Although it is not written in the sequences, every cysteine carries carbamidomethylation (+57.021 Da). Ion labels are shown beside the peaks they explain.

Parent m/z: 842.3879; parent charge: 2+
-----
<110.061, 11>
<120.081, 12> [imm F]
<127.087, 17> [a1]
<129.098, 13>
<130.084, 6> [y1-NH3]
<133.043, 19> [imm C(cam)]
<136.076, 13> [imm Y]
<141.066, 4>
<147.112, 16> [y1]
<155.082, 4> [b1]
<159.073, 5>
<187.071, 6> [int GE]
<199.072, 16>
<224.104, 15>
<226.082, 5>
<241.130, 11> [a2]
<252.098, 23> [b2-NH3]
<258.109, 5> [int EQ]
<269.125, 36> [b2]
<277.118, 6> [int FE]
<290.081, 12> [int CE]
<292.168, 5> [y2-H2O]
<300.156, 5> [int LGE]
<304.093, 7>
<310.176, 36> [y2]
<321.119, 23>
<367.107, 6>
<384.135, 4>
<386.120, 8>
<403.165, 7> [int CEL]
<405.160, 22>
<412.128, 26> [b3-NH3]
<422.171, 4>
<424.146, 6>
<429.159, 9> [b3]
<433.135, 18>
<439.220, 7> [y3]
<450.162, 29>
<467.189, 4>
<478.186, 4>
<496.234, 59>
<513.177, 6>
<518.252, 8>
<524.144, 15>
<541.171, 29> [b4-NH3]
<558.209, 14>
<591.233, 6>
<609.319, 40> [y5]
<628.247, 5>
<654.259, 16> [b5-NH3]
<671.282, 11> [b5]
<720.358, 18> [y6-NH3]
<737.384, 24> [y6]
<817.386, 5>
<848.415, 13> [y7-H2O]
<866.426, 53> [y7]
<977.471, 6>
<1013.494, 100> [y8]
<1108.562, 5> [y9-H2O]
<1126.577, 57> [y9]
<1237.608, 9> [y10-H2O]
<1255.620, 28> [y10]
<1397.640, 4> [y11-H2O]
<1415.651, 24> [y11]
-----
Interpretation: [Delta:H(2)C(2)]-QNCELFEQLGEYK [0.85]
PTMs: an acetaldehyde adduct on the N-terminus | Calculated monoisotopic mass: 1682.7610 Da | Intensity explained: 69% | Cleavages seen: 11 of 12 | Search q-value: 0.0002 | Residues the ladder does not order: L9-G10

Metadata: The sample under study is from Homo sapiens. Proteins were subjected to digestion with trypsin. Acquisition instrument: Orbitrap Exploris 480.